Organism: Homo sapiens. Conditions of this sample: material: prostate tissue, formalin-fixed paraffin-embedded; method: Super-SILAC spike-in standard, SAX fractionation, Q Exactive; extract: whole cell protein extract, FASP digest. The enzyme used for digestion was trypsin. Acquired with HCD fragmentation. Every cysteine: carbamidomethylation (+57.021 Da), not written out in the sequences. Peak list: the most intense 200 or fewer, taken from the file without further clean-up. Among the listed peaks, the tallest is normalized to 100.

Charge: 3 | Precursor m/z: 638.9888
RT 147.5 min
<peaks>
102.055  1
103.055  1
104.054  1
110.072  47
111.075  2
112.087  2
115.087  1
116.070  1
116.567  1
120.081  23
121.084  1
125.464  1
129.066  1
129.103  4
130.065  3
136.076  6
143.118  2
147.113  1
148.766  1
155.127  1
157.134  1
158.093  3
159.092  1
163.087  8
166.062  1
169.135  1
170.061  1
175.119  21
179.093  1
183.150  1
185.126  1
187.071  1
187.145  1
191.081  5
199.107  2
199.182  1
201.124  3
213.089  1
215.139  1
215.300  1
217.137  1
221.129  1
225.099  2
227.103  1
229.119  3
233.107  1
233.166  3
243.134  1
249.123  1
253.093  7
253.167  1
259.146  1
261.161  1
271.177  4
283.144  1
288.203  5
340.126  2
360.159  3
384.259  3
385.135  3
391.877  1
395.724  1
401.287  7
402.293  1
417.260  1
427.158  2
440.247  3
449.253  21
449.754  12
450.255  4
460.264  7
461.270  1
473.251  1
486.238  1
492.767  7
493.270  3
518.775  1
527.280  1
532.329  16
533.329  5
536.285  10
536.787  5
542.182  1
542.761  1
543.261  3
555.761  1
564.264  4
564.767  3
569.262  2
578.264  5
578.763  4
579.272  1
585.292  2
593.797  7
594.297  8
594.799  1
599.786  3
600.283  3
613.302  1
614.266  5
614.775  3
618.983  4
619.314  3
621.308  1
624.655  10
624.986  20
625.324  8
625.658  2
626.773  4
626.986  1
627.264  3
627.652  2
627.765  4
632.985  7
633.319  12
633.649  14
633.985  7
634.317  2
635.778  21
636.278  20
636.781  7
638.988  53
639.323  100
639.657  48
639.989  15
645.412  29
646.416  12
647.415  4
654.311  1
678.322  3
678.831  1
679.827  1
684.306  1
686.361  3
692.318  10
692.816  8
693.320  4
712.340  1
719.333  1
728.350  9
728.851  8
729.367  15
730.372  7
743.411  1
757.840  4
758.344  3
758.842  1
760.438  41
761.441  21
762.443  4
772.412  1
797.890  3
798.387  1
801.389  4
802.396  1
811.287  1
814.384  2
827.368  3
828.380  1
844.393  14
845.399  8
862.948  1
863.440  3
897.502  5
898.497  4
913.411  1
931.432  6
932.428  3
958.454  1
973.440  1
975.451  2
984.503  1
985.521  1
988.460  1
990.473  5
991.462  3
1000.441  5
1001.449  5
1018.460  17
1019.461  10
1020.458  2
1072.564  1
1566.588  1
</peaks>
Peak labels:
175.12 → y1 +R
288.20 → y2 +L
401.29 → y3 +L
532.33 → y4 +M
645.41 → y5 +L
760.44 → y6 +D
897.50 → y7 +H
449.25 → y7^2+
492.77 → y8^2+ +S
536.29 → y9^2+ +S
593.80 → y10^2+ +D
679.83 → y12^2+ +GD
728.35 → y13^2+ +P
862.95 → y15^2+ +LR
191.08 → b1 +[+43.0058]-F
460.26 → b3 +LR
729.37 → b6 +PGD
844.39 → b7 +D
931.43 → b8 +S
1018.46 → b9 +S
578.26 → b10^2+ +H
635.78 → b11^2+ +D
692.32 → b12^2+ +L
757.84 → b13^2+ +M
814.38 → b14^2+ +L
158.09 → y1-17
271.18 → y2-17
384.26 → y3-17
743.41 → y6-17
440.25 → y7-18^2+
527.28 → y9-18^2+
585.29 → y10-17^2+
797.89 → y14-17^2+
712.34 → b6-17
827.37 → b7-17
913.41 → b8-18
1000.44 → b9-18
569.26 → b10-18^2+
626.77 → b11-18^2+
627.26 → b11-17^2+
163.09 → a1
632.99 → prec-18^3+
633.32 → prec-17^3+
638.99 → prec^3+
201.12 → int DL-28
225.10 → int SH
229.12 → int DL
253.09 → int HD
340.13 → int SHD
360.16 → int DLM
385.14 → int PGDD
427.16 → int DSSH
104.05 → imm. M
110.07 → imm. H
112.09 → imm. R-17
120.08 → imm. F
111.08 → imm. H 13C
121.08 → imm. F 13C
402.29 → y3 13C
449.75 → y7^2+ 13C
450.26 → y7^2+ 13C2
461.27 → b3 13C
493.27 → y8^2+ 13C
533.33 → y4 13C
536.79 → y9^2+ 13C
578.76 → b10^2+ 13C
594.30 → y10^2+ 13C
594.80 → y10^2+ 13C2
627.77 → b11-17^2+ 13C
633.65 → prec-17^3+ 13C
633.99 → prec-17^3+ 13C2
634.32 → prec-17^3+ 13C3
636.28 → b11^2+ 13C
636.78 → b11^2+ 13C2
639.32 → prec^3+ 13C
639.66 → prec^3+ 13C2
639.99 → prec^3+ 13C3
646.42 → y5 13C
647.42 → y5 13C2
692.82 → b12^2+ 13C
693.32 → b12^2+ 13C2
728.85 → y13^2+ 13C
730.37 → b6 13C
758.34 → b13^2+ 13C
758.84 → b13^2+ 13C2
761.44 → y6 13C
762.44 → y6 13C2
798.39 → y14-17^2+ 13C
845.40 → b7 13C
932.43 → b8 13C
1001.45 → b9-18 13C
1019.46 → b9 13C
1020.46 → b9 13C2
Putative IDs:
1. [+43.0058]-FLRPGDDSSHDLMLLR (99%)
PTMs: carbamylation on the N-terminus
Formula: C82H131N25O26S
Monoisotopic mass: 1913.9418 Da
Cleavages seen: 13 of 15
From protein: Prostate-specific antigen (KLK3, P07288)
Protein positions: 110-125
Taxon: Homo sapiens
Measured neutral mass: 1913.945 Da
Residues whose order the peaks leave open: L2-R3, G5-D6